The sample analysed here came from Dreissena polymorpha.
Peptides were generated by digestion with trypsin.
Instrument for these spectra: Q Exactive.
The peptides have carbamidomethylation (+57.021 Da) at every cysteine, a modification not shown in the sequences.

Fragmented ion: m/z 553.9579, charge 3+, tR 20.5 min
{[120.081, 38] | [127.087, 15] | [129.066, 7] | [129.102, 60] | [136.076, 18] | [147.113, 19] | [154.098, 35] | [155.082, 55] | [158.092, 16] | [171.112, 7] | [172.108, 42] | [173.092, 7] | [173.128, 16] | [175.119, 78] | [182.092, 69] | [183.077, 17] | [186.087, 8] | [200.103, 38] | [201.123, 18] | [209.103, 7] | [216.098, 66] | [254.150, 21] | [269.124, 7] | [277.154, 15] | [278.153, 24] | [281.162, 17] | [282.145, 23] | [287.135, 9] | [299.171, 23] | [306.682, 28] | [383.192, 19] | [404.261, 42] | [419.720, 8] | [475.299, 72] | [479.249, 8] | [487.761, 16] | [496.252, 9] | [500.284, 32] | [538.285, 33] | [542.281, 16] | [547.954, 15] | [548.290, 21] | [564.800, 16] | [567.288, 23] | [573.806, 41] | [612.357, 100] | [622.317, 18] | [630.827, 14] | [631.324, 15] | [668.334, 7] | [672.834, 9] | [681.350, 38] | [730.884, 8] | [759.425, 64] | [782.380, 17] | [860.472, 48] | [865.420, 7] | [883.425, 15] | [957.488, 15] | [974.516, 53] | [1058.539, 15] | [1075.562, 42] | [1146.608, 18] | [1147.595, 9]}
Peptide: QAVTNATNTFHATKR (prob. 99%)
Monoisotopic mass: 1658.8489 Da | Mass error: +1.8 ppm | Share of listed intensity explained: 83% | Cleavages seen: 12 of 14 | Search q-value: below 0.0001 | Source protein: Uncharacterized protein (DPMN_167084, A0A9D4EY43) | Residues: 110-124 | Residues the ladder does not order: Q1-A2, T13-K14
Fragment matches: 175.12 y1; 404.26 y3; 475.30 y4; 612.36 y5; 306.68 y5²⁺; 759.43 y6; 860.47 y7; 974.52 y8; 487.76 y8²⁺; 1075.56 y9; 538.29 y9²⁺; 1146.61 y10; 573.81 y10²⁺; 630.83 y11²⁺; 681.35 y12²⁺; 730.88 y13²⁺; 200.10 b2; 299.17 b3; 158.09 y1-NH3; 957.49 y8-NH3; 479.25 y8-NH3²⁺; 1058.54 y9-NH3; 564.80 y10-H2O²⁺; 622.32 y11-NH3²⁺; 672.83 y12-NH3²⁺; 182.09 b2-H2O; 183.08 b2-NH3; 281.16 b3-H2O; 282.15 b3-NH3; 383.19 b4-NH3; 496.25 b5-H2O; 567.29 b6-H2O; 668.33 b7-H2O; 782.38 b8-H2O; 883.43 b9-H2O; 172.11 a2; 547.95 prec-H2O³⁺; 155.08 AT-H2O internal; 171.11 AV internal; 173.09 AT internal; 173.13 VT-CO internal; 186.09 NA internal; 201.12 VT internal; 209.10 HA internal; 216.10 TN internal; 269.12 TNA-H2O internal; 287.14 TNA internal; 120.08 Imm-F; 548.29 prec-H2O³⁺+i; 631.32 y11²⁺+i